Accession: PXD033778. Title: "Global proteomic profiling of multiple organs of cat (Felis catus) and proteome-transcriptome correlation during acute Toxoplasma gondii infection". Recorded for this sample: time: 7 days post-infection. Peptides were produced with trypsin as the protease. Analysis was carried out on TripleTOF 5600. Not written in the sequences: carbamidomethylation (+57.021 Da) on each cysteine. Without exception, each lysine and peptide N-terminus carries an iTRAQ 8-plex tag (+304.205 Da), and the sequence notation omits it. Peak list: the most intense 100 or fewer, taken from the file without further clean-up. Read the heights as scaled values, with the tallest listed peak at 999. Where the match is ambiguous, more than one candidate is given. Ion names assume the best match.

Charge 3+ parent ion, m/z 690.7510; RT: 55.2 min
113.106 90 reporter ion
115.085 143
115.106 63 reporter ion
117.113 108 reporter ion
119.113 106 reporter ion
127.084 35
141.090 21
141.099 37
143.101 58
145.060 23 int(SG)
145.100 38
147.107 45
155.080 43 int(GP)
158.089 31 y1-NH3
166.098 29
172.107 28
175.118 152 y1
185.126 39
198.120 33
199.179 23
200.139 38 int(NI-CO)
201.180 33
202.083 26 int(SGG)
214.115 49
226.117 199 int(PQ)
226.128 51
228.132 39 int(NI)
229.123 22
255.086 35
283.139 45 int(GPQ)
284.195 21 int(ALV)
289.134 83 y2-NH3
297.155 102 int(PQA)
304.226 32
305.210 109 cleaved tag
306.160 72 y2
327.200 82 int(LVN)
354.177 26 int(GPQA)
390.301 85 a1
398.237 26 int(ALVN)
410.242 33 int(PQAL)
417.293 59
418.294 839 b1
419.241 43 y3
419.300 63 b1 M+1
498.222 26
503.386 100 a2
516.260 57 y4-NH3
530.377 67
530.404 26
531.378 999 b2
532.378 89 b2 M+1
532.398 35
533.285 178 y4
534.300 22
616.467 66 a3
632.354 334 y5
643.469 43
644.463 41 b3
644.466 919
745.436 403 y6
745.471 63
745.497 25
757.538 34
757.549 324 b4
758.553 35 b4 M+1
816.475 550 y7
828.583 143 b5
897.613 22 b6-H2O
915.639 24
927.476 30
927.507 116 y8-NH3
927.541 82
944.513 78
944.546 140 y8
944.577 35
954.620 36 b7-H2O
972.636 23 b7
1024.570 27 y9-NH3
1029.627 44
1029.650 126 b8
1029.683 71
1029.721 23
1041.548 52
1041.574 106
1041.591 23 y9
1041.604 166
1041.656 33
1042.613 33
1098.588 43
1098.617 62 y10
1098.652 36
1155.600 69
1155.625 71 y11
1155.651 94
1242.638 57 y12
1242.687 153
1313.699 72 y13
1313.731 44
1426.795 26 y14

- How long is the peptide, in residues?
  It contains 17 residues.

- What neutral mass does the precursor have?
  By the relation M = (m/z − 1.00728) × 3, M is 2069.231 Da.

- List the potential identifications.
  LIILASGGPQALVNIMR (secure)

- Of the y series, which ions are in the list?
  y1, y2, y3, y4, y5, y6, y7, y8, y9, y10, y11, y12, y13 and y14.